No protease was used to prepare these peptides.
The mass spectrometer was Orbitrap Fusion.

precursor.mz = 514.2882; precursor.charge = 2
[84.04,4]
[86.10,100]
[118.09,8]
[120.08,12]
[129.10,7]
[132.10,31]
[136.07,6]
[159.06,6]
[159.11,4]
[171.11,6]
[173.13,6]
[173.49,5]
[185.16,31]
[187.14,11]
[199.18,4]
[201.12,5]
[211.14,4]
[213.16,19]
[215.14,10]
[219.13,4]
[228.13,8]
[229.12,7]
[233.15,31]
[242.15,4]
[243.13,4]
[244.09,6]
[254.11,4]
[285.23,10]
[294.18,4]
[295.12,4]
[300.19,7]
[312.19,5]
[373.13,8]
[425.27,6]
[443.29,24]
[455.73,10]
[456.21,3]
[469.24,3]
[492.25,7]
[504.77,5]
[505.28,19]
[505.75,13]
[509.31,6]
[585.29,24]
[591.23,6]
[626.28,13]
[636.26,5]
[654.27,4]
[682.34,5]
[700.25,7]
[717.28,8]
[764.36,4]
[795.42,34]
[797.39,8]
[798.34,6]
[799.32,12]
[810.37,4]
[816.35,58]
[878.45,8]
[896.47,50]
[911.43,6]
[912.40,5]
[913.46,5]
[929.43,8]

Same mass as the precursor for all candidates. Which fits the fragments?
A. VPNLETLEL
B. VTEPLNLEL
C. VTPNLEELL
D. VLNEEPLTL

D, VLNEEPLTL. b and y ions matched to peaks: 2 for A, 3 for B, 3 for C and 8 for D.

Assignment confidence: 90%
Alternatives: SLSEPAPLTL (prob. 5%)
Peak assignments (top candidate):
imm. L/I	86.10
b(8)	896.47
b(7)	795.42
a(2)	185.16
y(1)	132.10
y(2)	233.15
b(5)	585.29
y(4)	443.29
b(2)	213.16
precursor-18(2+)	505.28
y(2)-18	215.14
internal NEE	373.13
internal LN	228.13
y(4)-18	425.27
internal NE	244.09
internal PLT	312.19
b(6)	682.34
internal PLT-18	294.18
imm. E-18	84.04
internal PL	211.14